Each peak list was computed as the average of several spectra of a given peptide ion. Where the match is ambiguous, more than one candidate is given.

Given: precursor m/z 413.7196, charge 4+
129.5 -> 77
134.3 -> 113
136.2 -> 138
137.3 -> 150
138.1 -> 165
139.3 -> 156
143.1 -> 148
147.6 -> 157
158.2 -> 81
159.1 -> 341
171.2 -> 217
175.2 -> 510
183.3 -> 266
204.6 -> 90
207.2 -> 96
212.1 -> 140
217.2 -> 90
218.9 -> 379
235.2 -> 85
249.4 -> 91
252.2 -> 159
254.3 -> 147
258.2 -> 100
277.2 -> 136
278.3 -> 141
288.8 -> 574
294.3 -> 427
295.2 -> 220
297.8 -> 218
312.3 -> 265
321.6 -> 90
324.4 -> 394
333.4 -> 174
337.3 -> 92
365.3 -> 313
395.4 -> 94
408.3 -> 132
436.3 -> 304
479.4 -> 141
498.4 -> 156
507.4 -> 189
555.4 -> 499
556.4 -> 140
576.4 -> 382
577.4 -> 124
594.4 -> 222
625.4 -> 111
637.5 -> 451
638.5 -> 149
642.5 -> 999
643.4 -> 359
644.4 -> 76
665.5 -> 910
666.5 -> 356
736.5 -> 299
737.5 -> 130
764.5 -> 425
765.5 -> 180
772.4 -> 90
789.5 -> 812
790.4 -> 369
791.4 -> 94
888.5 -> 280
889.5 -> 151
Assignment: RHAAASAVVFSGWHR
Posterior probability: 99%
Explained intensity: 69%
Residues whose order the peaks leave open: R1-H2
Peak assignments:
m/z 158.2: y(1)-NH3
m/z 159.1: W immonium
m/z 175.2: y(1)
m/z 183.3: b(3)^2
m/z 218.9: b(4)^2
m/z 254.3: b(5)^2
m/z 277.2: b(2)-NH3
m/z 278.3: y(4)^2
m/z 294.3: b(2)
m/z 297.8: b(6)^2
m/z 312.3: y(2)
m/z 333.4: b(7)^2
m/z 337.3: a(3)
m/z 365.3: b(3)
m/z 395.4: y(6)^2
m/z 408.3: a(4)
m/z 436.3: b(4)
m/z 479.4: a(5)
m/z 498.4: y(3)
m/z 507.4: b(5)
m/z 555.4: y(4)
m/z 556.4: y(4)+i
m/z 576.4: b(6)-H2O
m/z 594.4: b(6)
m/z 625.4: y(5)-NH3
m/z 642.5: y(5)
m/z 643.4: y(5)+i
m/z 665.5: b(7)
m/z 666.5: b(7)+i
m/z 764.5: b(8)
m/z 765.5: b(8)+i
m/z 772.4: y(6)-NH3
m/z 789.5: y(6)
m/z 790.4: y(6)+i
m/z 888.5: y(7)
m/z 889.5: y(7)+i

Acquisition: In terms of species, the sample is from Zea mays. Fragmentation used: HCD. Low-resolution MS/MS; allow 0.5 m/z on fragment masses.